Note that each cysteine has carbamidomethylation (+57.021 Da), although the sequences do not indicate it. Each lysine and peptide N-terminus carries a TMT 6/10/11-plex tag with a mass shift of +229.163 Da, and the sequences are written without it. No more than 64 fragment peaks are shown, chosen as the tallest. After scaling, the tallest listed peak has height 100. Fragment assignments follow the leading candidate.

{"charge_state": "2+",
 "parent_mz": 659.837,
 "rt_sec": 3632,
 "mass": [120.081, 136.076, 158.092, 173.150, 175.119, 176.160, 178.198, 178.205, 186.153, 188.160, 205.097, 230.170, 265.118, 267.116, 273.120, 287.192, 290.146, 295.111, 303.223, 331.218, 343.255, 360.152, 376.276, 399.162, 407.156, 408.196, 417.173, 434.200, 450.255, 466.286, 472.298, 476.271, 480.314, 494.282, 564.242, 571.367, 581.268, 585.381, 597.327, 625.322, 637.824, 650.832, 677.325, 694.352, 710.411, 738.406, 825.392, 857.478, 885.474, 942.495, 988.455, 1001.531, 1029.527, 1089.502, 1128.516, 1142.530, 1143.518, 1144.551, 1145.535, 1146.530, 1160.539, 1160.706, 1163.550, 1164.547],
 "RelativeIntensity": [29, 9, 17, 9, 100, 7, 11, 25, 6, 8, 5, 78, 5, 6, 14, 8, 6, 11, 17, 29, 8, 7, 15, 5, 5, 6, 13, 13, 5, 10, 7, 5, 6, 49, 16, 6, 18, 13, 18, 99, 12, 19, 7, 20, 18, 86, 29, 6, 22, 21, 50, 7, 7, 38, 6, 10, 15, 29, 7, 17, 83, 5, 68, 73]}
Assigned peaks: imm. F at 120.081 | imm. Y at 136.076 | y1-NH3 at 158.092 | y1 at 175.119 | internal FG at 205.097 | intact tag at 230.170 | internal YM-CO at 267.116 | y2-NH3 at 273.120 | y2 at 290.146 | internal YM at 295.111 | a1 at 303.223 | b1 at 331.218 | y3-NH3 at 360.152 | internal FGSD at 407.156 | internal YML at 408.196 | y4-NH3 at 417.173 | y4 at 434.200 | a2 at 466.286 | b2-H2O at 476.271 | b2 at 494.282 | y5-NH3 at 564.242 | y5 at 581.268 | a3 at 597.327 | b3 at 625.322 | prec-H2O^2 at 650.832 | y6-NH3 at 677.325 | y6 at 694.352 | a4 at 710.411 | b4 at 738.406 | y7 at 825.392 | a5 at 857.478 | b5 at 885.474 | b6 at 942.495 | y8 at 988.455 | a7 at 1001.531 | b7 at 1029.527 | b8 at 1144.551
Candidates:
1. TYMLFGSDR, almost certain, 99%
Modifications: only the fixed ones; Chemical formula: C56[13C]4H92N13[15N]O17S; Calculated monoisotopic mass: 1317.6590 Da; Bonds covered: 8 of 8; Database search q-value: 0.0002; From protein: Glutathione S-transferase kappa 1 (Gstk1, Q9DCM2); Protein positions: 194-202; Protein's organism: Mus musculus; Precursor neutral mass: 1317.659 Da

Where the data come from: The biological source of the sample is Mus musculus. Sample details: run type: fraction series; material: liver; genotype: Hlcs floxed; time: 24 h fasted; tmt mix: eGFP-injected control and iCre-injected Hlcs liver knockout; fraction: 10. Proteolytic enzyme: trypsin. Spectra were recorded on Orbitrap Fusion Lumos using HCD fragmentation.